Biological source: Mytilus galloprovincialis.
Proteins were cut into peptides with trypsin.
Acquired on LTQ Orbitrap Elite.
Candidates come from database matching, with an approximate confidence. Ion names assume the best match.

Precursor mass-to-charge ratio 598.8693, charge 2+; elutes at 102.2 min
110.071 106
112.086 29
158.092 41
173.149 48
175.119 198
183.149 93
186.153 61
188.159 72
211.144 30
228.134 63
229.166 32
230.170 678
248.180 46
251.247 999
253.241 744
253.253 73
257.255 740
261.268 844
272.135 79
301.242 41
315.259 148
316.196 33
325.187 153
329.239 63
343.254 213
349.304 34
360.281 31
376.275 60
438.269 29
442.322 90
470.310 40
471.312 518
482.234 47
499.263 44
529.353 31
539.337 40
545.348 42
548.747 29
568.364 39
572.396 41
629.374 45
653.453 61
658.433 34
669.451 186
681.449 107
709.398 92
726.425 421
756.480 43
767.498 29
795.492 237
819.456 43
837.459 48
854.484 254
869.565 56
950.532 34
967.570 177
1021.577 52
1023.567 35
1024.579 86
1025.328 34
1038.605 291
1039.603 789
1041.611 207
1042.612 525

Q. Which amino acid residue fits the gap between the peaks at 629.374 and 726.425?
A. Observed 97.051, residue mass 97.053, matched to proline (P).

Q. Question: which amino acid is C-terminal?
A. The residue is arginine (R).

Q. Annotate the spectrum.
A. 175.12 is y1, 629.37 is y5, 726.43 is y6, 854.48 is y7, 343.25 is b1, 471.31 is b2, 568.36 is b3, 681.45 is b4, 795.49 is b5, 158.09 is y1-NH3, 272.14 is y2-NH3, 499.26 is y4-NH3, 709.40 is y6-NH3, 837.46 is y7-NH3, 315.26 is a1, 653.45 is a4, 767.50 is a5, 325.19 is int(PIN), 438.27 is int(PINL), 112.09 is imm(R-NH3), 230.17 is cleaved tag

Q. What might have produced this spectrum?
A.
1) [+229.1629]-LQPINLNR (confidence 99%)

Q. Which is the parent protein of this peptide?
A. Cilia- and flagella-associated protein 69 ARM repeats domain-containing protein (MGAL_10B042401, A0A8B6CFP4), residues 49 to 56.

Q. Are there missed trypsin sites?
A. Count: 0.

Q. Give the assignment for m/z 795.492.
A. Identity of m/z 795.492: b5 - the first 5 residues (LQPIN), charge 1+.